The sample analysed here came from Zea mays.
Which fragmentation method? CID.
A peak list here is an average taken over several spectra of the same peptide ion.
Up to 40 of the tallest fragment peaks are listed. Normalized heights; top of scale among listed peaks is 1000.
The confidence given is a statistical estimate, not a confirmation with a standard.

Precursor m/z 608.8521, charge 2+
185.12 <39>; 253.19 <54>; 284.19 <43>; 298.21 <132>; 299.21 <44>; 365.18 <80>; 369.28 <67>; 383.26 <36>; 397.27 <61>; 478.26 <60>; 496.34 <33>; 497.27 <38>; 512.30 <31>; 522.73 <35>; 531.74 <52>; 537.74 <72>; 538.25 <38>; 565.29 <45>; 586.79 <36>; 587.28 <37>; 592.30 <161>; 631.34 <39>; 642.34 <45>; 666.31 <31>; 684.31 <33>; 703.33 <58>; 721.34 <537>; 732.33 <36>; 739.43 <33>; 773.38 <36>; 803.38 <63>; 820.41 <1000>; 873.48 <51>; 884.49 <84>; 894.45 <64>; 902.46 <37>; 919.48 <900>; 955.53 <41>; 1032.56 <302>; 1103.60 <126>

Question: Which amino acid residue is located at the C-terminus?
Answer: K = lysine.

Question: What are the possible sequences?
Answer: {"LAIVVENLSMK": 0.99}

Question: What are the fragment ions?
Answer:
y7: 820.41
y8: 919.48
y6: 721.34
y9: 1032.56
y5: 592.30
b3: 298.21
y10: 1103.60
y3: 365.18
a4: 369.28
y7-17: 803.38
b4: 397.27
y4: 478.26
y6-18: 703.33
b3 M+1: 299.21
int AIV: 284.19
b2: 185.12
int AIVV: 383.26
b5: 496.34
b7: 739.43

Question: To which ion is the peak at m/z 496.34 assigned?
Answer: The ion observed at m/z 496.34 is b5. It represents the first 5 residues (LAIVV), charge 1+.

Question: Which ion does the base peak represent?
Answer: m/z 820.41 is identified as y7, representing the last 7 residues (VENLSMK), charge 1+.